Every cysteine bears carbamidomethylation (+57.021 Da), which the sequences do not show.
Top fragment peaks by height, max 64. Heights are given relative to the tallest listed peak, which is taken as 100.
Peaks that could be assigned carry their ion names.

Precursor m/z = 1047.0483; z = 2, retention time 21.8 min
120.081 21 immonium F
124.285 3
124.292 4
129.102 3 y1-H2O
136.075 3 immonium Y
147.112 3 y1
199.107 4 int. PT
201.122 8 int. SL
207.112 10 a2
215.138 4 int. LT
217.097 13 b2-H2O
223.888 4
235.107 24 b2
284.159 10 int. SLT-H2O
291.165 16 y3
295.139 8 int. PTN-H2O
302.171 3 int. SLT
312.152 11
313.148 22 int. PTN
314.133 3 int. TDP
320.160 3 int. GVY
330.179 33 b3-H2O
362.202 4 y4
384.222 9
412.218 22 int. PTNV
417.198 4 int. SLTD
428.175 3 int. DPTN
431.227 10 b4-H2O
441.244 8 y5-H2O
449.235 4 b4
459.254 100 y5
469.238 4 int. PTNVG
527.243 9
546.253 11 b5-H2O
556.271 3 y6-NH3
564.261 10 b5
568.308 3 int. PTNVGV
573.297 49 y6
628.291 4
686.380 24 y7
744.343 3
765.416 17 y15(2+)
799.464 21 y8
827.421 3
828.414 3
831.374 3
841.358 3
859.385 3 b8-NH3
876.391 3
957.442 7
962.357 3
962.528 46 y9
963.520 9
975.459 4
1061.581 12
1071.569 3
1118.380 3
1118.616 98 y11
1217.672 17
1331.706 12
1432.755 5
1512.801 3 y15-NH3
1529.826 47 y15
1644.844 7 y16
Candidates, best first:
  FSLTDPTNVGVYLLNPAGSK (99%)
Modifications: none
Calculated monoisotopic mass: 2092.0841 Da
Backbone bonds with an ion: 12 of 19
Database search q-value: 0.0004
From protein: Lysosome membrane protein 2-B (lmpB, Q9BKJ9)
Protein positions: 257-276
Taxon: Dictyostelium discoideum
Neutral mass: 2092.082 Da
Residues whose order the peaks leave open: F1-S2, L3-T4, P6-V9, G10-V11, G18-S19

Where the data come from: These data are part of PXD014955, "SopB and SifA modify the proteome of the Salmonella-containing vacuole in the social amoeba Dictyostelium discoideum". The study's record names Dictyostelium discoideum and Salmonella enterica subsp. enterica serovar Typhimurium str. 14028S. Vacuole-enriched fractions run on NuPAGE 4-12% gel, each lane cut into 10 slices, reduced, alkylated, in-gel trypsin digestion, C18 desalting; nano-LC (EASY-nLC 1000, 15 cm C18, 30 min gradient) on Q Exactive Plus, DDA top-10 HCD. Experimental condition: fraction: gel slice 3. Proteins were cut into peptides with trypsin. The fragmentation method was HCD.